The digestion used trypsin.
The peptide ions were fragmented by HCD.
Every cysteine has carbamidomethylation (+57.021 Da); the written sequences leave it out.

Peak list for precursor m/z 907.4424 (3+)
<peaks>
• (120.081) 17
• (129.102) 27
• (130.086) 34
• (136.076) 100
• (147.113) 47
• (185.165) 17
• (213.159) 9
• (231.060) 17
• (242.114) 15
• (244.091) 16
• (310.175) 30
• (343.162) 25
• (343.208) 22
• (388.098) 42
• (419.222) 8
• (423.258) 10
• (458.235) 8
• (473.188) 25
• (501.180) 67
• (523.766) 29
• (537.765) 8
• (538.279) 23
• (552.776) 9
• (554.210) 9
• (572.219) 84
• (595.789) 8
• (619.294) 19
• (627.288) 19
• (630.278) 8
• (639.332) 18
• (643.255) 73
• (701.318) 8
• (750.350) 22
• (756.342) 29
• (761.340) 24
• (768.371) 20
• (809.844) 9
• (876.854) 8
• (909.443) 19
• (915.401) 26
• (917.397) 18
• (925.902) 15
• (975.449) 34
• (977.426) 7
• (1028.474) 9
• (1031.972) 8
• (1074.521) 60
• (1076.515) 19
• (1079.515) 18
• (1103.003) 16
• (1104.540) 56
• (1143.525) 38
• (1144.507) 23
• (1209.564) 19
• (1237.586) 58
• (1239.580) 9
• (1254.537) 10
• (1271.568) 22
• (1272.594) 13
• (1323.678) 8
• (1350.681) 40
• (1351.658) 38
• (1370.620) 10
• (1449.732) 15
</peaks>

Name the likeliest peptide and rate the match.
ASTLEAMRDVYIVQDLM(ox)ETDLYK [near certain]

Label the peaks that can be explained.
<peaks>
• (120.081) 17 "?"
• (129.102) 27 "y1-H2O"
• (130.086) 34 "y1-NH3"
• (136.076) 100 "imm. Y"
• (147.113) 47 "y1"
• (185.165) 17 "internal IV-CO"
• (213.159) 9 "internal IV"
• (231.060) 17 "?"
• (242.114) 15 "b3-H2O"
• (244.091) 16 "internal QD"
• (310.175) 30 "y2"
• (343.162) 25 "internal VQD"
• (343.208) 22 "?"
• (388.098) 42 "?"
• (419.222) 8 "?"
• (423.258) 10 "y3"
• (458.235) 8 "?"
• (473.188) 25 "?"
• (501.180) 67 "?"
• (523.766) 29 "?"
• (537.765) 8 "b10^2"
• (538.279) 23 "y4"
• (552.776) 9 "?"
• (554.210) 9 "?"
• (572.219) 84 "?"
• (595.789) 8 "?"
• (619.294) 19 "b11^2"
• (627.288) 19 "y10-H2O^2"
• (630.278) 8 "?"
• (639.332) 18 "y5"
• (643.255) 73 "?"
• (701.318) 8 "?"
• (750.350) 22 "?"
• (756.342) 29 "?"
• (761.340) 24 "?"
• (768.371) 20 "y6"
• (809.844) 9 "?"
• (876.854) 8 "?"
• (909.443) 19 "?"
• (915.401) 26 "y7"
• (917.397) 18 "?"
• (925.902) 15 "?"
• (975.449) 34 "b9"
• (977.426) 7 "?"
• (1028.474) 9 "?"
• (1031.972) 8 "?"
• (1074.521) 60 "b10"
• (1076.515) 19 "?"
• (1079.515) 18 "y9-CH4SO"
• (1103.003) 16 "?"
• (1104.540) 56 "?"
• (1143.525) 38 "y9"
• (1144.507) 23 "?"
• (1209.564) 19 "?"
• (1237.586) 58 "b11"
• (1239.580) 9 "?"
• (1254.537) 10 "y10-NH3"
• (1271.568) 22 "y10"
• (1272.594) 13 "?"
• (1323.678) 8 "?"
• (1350.681) 40 "b12"
• (1351.658) 38 "?"
• (1370.620) 10 "?"
• (1449.732) 15 "b13"
</peaks>